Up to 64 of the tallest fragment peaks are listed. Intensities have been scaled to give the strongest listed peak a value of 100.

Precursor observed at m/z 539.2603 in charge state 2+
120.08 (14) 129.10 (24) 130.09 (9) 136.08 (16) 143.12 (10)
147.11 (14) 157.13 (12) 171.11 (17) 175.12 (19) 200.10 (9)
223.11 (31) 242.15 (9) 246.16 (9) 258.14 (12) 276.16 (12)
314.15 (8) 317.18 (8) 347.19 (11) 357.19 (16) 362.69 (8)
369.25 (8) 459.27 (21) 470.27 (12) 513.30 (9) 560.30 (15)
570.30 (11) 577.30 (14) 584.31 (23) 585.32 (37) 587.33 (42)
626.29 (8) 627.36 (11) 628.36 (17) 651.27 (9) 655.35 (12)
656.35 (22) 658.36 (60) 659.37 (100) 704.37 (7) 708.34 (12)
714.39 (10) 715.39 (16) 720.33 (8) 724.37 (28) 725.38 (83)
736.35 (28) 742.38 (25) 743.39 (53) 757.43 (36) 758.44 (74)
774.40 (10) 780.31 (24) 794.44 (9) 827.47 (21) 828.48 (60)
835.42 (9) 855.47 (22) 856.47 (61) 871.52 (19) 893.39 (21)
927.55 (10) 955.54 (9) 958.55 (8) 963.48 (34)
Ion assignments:
- 147.11: y1+
- 276.16: y2+
- 651.27: y5+
- 780.31: y6+
- 893.39: y7+
- 129.10: y1-H2O+
- 130.09: y1-NH3+
- 258.14: y2-H2O+
- 157.13: a2+
Peptide call: ALIEEMDEK, probability 90%
Mods: none | Precursor mass error: +0.1 ppm | Bond coverage: 5 of 8 | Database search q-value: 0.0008 | Neutral mass: 1076.506 Da | Order not shown by the fragments: A1-L2, E5-D7
Probable second peptide in the scan: RAELNASLVAQNVAR, 3+, precursor 537.97. Ions: y1+ 175.12, y2+ 246.16, b3+ 357.19, y4+ 459.27, b4+ 470.27, b5+ 584.31, y5+ 587.33, b6+ 655.35, y6+ 658.36, b7+ 742.38, y7+ 757.43, b8+ 855.47

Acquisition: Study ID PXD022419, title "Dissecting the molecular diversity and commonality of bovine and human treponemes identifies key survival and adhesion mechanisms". Proteolysis: trypsin. The measurements were made on Q Exactive.